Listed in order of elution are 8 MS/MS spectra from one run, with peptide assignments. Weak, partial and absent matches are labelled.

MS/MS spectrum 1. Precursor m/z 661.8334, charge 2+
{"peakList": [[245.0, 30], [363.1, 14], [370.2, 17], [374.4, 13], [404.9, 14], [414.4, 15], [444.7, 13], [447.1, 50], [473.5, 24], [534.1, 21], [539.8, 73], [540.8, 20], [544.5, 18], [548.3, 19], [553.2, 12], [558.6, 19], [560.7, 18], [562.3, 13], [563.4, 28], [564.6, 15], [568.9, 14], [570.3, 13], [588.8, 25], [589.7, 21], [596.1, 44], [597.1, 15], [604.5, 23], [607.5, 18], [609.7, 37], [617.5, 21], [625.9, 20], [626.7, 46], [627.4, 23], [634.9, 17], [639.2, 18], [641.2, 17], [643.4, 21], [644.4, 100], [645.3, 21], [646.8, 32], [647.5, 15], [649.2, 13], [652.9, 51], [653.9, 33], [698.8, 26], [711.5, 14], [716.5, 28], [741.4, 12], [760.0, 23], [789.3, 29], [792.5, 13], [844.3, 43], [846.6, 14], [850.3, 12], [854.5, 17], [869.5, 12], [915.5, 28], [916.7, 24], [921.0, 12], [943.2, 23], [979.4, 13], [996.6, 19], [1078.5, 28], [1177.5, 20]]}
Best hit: DEYAQQDVVKK - confident
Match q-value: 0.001 | Observed mass: 1321.652 Da
Annotated peaks: y9^2 539.8; p-H2O^2 652.9; y7 844.3; b2 245.0; y8 915.5; y9 1078.5; y6 716.5; y4 473.5; y10^2 604.5; y3 374.4; b7 850.3

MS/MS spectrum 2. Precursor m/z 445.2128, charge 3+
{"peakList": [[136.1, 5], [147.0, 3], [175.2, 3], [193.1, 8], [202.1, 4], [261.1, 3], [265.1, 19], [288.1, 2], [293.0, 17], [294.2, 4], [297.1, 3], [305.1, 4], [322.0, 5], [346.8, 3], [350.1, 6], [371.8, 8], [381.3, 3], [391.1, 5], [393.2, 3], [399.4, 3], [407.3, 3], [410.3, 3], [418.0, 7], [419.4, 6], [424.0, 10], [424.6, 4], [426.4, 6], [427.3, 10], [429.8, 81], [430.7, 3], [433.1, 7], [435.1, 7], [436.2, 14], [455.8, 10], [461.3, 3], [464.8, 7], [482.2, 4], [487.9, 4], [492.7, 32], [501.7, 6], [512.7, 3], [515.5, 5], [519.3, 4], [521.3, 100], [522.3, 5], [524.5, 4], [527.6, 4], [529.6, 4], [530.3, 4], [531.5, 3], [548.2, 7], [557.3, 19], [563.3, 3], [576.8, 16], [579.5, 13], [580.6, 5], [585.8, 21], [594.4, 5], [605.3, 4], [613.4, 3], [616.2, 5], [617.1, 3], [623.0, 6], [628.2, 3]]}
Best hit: [+57.0215]-YEIEHC[+57.0215]LANK - tentative; alternatively YEIE[+57.0215]HC[+57.0215]LANK - doubtful; alternatively YEIEH[+57.0215]C[+57.0215]LANK - doubtful
These differ only in where the modification sits.
Observed mass: 1332.617 Da
Annotated peaks (first sequence): y8^2 492.7; y9^2 557.3; y7^2 or b6-H2O^2 436.2; y4-H2O or y7-H2O^2 427.3; y6^2 371.8; b2 350.1; Imm-Y 136.1; y5 605.3

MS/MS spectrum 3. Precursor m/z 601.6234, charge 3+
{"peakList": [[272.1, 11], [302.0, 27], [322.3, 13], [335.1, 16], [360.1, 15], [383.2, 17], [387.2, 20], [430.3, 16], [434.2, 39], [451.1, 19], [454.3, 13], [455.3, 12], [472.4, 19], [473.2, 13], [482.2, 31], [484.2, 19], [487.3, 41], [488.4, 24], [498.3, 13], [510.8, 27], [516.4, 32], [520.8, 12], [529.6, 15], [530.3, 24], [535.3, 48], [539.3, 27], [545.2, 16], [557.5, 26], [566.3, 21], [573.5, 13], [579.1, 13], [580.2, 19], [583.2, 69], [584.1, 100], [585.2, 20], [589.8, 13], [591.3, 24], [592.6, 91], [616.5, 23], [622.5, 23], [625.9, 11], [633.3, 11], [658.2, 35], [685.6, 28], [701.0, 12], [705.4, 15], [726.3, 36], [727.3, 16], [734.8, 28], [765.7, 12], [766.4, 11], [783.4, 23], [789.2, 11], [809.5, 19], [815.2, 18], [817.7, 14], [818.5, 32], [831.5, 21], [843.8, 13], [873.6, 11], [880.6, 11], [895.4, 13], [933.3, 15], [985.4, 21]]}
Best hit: [+57.0215]-LHQVSPVDSGEYVC[+57.0215]R - tentative; alternatively LH[+57.0215]QVSPVDSGEYVC[+57.0215]R - doubtful
These differ only in where the modification sits.
Observed mass: 1801.848 Da
Annotated peaks (first sequence): b4 535.3; y3 434.2; y5 726.3; b7 818.5; b13^2 734.8; b12^2 685.6; b9^2 510.8; y10^2 591.3; y6 783.4; y8 985.4; y5 iso1 727.3; y2 335.1

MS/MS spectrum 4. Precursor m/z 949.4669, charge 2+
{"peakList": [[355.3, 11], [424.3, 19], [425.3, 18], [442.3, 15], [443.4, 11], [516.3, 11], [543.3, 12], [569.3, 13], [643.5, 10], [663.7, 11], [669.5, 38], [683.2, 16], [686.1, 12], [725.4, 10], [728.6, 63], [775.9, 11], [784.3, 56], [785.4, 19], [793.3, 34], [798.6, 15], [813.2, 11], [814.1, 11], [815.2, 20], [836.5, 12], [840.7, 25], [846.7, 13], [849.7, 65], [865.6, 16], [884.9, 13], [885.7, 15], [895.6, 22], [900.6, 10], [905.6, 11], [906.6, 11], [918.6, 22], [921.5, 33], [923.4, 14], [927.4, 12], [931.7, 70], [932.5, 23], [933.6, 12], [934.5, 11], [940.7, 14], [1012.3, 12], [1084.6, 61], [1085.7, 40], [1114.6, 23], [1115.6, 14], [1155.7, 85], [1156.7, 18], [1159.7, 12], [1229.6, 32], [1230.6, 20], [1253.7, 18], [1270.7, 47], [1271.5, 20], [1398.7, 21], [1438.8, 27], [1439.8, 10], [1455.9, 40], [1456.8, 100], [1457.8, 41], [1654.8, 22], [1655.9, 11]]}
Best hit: SLLEGQDAHYN[+0.9840]NLPTPK - fairly confident
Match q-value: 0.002 | Protein: Keratin, type I cytoskeletal 19 (KRT14, A0A8I3NXE8) | Observed mass: 1896.919 Da
Annotated peaks: b13 1456.8; y10 1155.7; y15^2 849.7; y13^2 728.6; y9 1084.6; y11 1270.7; b13 iso1 1457.8; y9 iso1 1085.7; y13 1455.9; y6 669.5; y14^2 793.3; b11 1229.6; b13-H2O or y13-NH3 1438.8; b10 1114.6; b15 1654.8; y12 1398.7; b11 iso1 1230.6; y11 iso1 1271.5; y4-H2O 424.3; y11-NH3 1253.7; y10 iso1 1156.7; y4 442.3; b10 iso1 1115.6; p-H2O^2 940.7; b15 iso1 1655.9; b7-H2O 725.4

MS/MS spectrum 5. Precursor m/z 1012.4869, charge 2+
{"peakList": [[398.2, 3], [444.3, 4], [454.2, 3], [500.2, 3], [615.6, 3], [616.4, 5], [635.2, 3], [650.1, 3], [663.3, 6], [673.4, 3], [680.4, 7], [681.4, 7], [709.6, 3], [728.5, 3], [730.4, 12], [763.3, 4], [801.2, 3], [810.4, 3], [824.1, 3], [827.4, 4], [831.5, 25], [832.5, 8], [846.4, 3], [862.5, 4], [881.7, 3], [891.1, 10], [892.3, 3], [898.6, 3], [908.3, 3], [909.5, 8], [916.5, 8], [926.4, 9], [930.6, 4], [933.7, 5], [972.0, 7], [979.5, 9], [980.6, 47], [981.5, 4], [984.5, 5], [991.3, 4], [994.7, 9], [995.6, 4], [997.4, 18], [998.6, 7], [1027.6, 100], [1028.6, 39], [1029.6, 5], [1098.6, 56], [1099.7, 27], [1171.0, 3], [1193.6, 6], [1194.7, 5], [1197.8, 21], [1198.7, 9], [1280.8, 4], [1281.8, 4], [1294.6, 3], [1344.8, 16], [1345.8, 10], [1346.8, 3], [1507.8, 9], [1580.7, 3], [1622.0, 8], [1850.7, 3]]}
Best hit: PSSMNYM[+15.9949]VAPVTGNDVGIR - confident
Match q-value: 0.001 | Observed mass: 2022.959 Da
Annotated peaks: y10 1027.6; y11 1098.6; y10 iso1 1028.6; y11 iso1 1099.7; y8 831.5; y12 1197.8; b9 997.4; y13 1344.8; y7 730.4; y13 iso1 1345.8; y14 1507.8; b8 926.4; y12 iso1 1198.7; b9-H2O 979.5; y8 iso1 832.5; b8-NH3 909.5; y15 1622.0; b6 680.4; b9 iso1 998.6; b11 1193.6; b6-NH3 663.3; b11 iso1 1194.7; y4 444.3; b7 827.4; y9 930.6; b15 1580.7; b12 1294.6; a8 898.6; b7-NH3 810.4; y6 673.4; b5-NH3 500.2; b8-H2O 908.3

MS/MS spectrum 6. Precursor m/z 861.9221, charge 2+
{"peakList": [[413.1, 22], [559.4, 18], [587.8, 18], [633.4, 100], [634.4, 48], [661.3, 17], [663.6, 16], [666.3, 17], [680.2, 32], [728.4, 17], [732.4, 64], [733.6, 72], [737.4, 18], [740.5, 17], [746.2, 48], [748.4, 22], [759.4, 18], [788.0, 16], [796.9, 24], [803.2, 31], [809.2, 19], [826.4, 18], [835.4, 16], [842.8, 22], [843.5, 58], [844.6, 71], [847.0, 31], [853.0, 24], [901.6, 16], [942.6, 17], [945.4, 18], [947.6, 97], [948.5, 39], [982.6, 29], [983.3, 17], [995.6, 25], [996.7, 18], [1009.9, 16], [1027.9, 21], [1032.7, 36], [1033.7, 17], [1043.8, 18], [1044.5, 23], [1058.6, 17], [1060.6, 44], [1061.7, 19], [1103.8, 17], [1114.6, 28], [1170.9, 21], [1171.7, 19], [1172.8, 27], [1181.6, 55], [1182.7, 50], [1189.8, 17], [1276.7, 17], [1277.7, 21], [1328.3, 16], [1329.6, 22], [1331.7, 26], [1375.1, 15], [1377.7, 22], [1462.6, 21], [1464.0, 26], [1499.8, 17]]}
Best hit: MTLTSELSQARDENK - confident
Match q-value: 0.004 | Protein: Ezrin (EZR, A0A8C0NG72) | Observed mass: 1721.830 Da
Annotated peaks: y8 947.6; y6 732.4; y13^2 746.2; y9 1060.6; y8 iso1 948.5; p-H2O^2 853.0; b10-H2O 1044.5; y12 1377.7; b13 1462.6; y9 iso1 1061.7; y10 1189.8; y11 1276.7; y5 661.3; b6 663.6

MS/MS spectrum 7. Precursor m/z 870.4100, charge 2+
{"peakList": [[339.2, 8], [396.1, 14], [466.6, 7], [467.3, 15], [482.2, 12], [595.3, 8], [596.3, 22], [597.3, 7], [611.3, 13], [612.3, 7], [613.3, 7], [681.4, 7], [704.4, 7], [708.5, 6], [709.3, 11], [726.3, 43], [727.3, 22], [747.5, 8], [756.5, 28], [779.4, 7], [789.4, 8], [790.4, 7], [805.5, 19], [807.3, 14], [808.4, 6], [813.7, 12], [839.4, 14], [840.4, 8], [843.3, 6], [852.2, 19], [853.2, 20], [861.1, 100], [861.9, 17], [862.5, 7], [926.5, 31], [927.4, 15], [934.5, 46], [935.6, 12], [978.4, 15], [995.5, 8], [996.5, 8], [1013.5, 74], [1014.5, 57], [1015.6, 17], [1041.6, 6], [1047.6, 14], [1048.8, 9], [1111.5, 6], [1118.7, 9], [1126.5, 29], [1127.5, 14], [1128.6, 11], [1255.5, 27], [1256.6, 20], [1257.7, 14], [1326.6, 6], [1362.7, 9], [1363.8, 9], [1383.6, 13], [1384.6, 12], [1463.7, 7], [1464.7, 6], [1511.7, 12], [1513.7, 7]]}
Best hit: QVQGAEISSIDEFC[+57.0215]R selected as M+1 - confident
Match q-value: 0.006 | Protein: Vacuolar protein sorting-associated protein 28 homolog (VPS28, A0A8C0TAV5) | Observed mass: 1738.805 Da (M+1 peak)
Annotated peaks: p-H2O^2 861.1; y8 1013.5; y8 iso1 1014.5; y5 or b7 726.3; y7 926.5; y9 1126.5; y13^2 756.5; y10 1255.5; b6-NH3 596.3; y10 iso1 1256.6; y7 iso1 927.4; b5-NH3 467.3; y9 iso1 1127.5; b4-NH3 396.1; y6 839.4; y12 1383.6; y4 611.3; y12 iso1 1384.6; y3 482.2; y13 1511.7; y5-NH3 or b7-NH3 709.3; b10-NH3 or y8-NH3 996.5; b3-NH3 339.2; y13-H2O^2 747.5; y6 iso1 840.4; b6-H2O 595.3; b6 613.3; y4 iso1 612.3; b6-NH3 iso1 597.3; y11 1326.6; b11-NH3 1111.5

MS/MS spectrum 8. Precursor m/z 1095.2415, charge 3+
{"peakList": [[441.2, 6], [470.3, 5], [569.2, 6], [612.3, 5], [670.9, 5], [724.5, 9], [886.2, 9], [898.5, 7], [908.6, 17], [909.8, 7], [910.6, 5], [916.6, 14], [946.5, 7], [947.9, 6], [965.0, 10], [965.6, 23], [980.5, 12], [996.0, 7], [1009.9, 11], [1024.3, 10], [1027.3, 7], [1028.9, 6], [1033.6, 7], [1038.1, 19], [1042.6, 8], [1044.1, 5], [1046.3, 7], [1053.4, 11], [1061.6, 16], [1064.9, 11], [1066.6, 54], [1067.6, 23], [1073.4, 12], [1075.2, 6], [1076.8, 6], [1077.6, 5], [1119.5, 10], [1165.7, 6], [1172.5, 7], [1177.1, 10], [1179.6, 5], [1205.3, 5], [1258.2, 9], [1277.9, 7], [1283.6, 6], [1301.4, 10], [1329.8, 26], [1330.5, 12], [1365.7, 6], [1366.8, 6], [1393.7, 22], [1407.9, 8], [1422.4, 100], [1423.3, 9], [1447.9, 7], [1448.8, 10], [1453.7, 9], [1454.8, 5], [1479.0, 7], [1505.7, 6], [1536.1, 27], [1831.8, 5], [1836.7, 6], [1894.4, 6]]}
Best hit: [+57.0215]-GVNIGGAGSYIYDKPSAEGPQVTGPIEVPVVR - tentative
Observed mass: 3282.703 Da
Annotated peaks: y28^2 1422.4; y10 1066.6; y30^2 1536.1; y25^2 1329.8; y9 965.6; y10 iso1 1067.6; y27^2 1393.7; y20^2 1038.1; y8 908.6; y18^2 916.6; y19^2 or y29-H2O^3 980.5; y30^3 1024.3; y21^2 1119.5; y24^2 1301.4; y14^2 724.5; b28^2 1407.9; y29^2 1479.0; b20^2 996.0; y14 1447.9; b4 441.2; y11 1165.7; b18 1836.7; b30^2 1505.7; b24-H2O^2 1179.6; y4 470.3

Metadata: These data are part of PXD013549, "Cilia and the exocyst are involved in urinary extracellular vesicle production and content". organism=Canis lupus familiaris. Recorded for this sample: strain: MDCK; material: extracellular vesicles from conditioned medium; medium: MEM with 5% exosome-depleted FBS; extract: ultracentrifugation pellet, tryptic digest. The proteins underwent trypsin digestion. Tandem mass spectra were obtained on LTQ Orbitrap Elite. Fragment tolerance: 0.5 m/z.